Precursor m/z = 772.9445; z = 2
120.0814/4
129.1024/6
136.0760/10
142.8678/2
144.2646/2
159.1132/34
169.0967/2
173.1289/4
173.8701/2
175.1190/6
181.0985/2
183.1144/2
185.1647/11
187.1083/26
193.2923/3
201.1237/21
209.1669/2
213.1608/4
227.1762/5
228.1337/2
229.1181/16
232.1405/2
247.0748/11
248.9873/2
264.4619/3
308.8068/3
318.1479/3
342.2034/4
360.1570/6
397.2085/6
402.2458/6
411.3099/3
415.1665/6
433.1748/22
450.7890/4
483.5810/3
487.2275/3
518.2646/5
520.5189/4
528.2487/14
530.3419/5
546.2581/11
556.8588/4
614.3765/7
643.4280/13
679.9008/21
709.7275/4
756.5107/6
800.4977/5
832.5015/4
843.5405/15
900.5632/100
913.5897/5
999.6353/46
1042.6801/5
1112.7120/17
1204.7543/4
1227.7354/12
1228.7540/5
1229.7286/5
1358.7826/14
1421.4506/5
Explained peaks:
159.1132	a2
169.0967	b2-H2O
173.1289	int SI-CO
175.1190	y1
183.1144	int SI-H2O
185.1647	int LV-CO
187.1083	b2
201.1237	int SI
213.1608	int LV
227.1762	int IL
228.1337	int NL
229.1181	int DL
247.0748	int MD
318.1479	b3
360.1570	int MDL
402.2458	y3
415.1665	b4-H2O
433.1748	b4
450.7890	y8^2
518.2646	a5
528.2487	b5-H2O
530.3419	y4
546.2581	b5
556.8588	y10^2
614.3765	y11^2
643.4280	y5
679.9008	y12^2
756.5107	y6
843.5405	y7
900.5632	y8
999.6353	y9
1112.7120	y10
1227.7354	y11
1358.7826	y12
Proposed sequence: SVMDLVGSILKNLR, probability 0.99
Calculated monoisotopic mass: 1543.8756 Da
Precursor error: -0.7 ppm
Share of listed intensity explained: 82%
Species: Homo sapiens
Observed mass: 1543.874 Da
Stretches of unproven order: S1-V2, N12-L13

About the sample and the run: The sample was prepared from Homo sapiens. Ion dissociation was performed by HCD.